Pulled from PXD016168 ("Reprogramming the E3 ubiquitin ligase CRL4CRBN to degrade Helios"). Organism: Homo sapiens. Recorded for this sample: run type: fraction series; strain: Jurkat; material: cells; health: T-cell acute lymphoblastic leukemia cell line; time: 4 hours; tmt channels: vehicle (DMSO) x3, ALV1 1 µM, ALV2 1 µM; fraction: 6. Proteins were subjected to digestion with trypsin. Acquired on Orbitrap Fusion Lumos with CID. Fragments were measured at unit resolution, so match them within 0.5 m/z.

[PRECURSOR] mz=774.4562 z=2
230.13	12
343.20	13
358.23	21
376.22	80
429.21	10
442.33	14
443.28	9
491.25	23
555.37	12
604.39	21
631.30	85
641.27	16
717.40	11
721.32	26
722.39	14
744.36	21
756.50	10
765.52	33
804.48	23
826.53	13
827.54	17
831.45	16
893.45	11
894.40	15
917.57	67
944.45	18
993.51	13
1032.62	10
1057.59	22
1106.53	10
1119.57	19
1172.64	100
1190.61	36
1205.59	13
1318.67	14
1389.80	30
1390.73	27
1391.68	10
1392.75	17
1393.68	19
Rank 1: [TMT6plex]-QASDLSLIDK[TMT6plex] - 0.99
Chemical formula: C62[13C]8H120N14[15N]2O22
Calculated monoisotopic mass: 1546.8972 Da
Mass error: +0.4 ppm
Protein: Transcription initiation factor TFIID subunit 5 (TAF5, Q15542)
Protein positions: 509-518
Protein's organism: Homo sapiens
Order not shown by the fragments: none
What each peak is:
358.23,b1+
376.22,y1+
429.21,b2+
491.25,y2+
604.39,y3+
631.30,b4+
717.40,y4+
744.36,b5+
765.52,precursor-H2O++
804.48,y5+
831.45,b6+
917.57,y6+
944.45,b7+
1032.62,y7+
1057.59,b8+
1119.57,y8+
1172.64,b9+
1190.61,y9+